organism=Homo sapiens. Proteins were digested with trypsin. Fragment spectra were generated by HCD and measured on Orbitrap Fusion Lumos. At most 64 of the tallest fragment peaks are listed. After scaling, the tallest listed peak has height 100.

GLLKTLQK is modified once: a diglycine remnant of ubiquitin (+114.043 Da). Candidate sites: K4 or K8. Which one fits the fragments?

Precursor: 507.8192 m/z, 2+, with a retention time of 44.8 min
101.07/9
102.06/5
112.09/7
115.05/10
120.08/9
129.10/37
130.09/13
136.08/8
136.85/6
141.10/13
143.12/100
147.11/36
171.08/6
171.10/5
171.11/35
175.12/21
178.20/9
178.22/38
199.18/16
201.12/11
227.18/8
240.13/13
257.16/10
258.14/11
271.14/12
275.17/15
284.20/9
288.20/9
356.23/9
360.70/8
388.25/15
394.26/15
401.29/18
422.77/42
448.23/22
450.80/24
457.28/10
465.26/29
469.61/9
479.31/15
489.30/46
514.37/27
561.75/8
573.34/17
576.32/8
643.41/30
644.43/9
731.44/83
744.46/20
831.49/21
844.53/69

Looking at y1+ at 147.11, y2+ at 275.17 and y4+ at 489.30, the match is with K4, not with K8. Result: site K4, GLLK[+114.0429]TLQK.

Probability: 99%
Peak annotations: 101.07 = imm Q, 129.10 = y1-H2O+, 130.09 = y1-NH3+, 143.12 = a2+, 147.11 = y1+, 171.11 = b2+, 199.18 = internal-LL-CO, 227.18 = internal-LL, 257.16 = y2-H2O+, 258.14 = y2-NH3+, 275.17 = y2+, 284.20 = b3+, 388.25 = y3+, 422.77 = y6++, 457.28 = internal-LK[+114.0429]T, 479.31 = y7++, 489.30 = y4+, 731.44 = y5+, 844.53 = y6+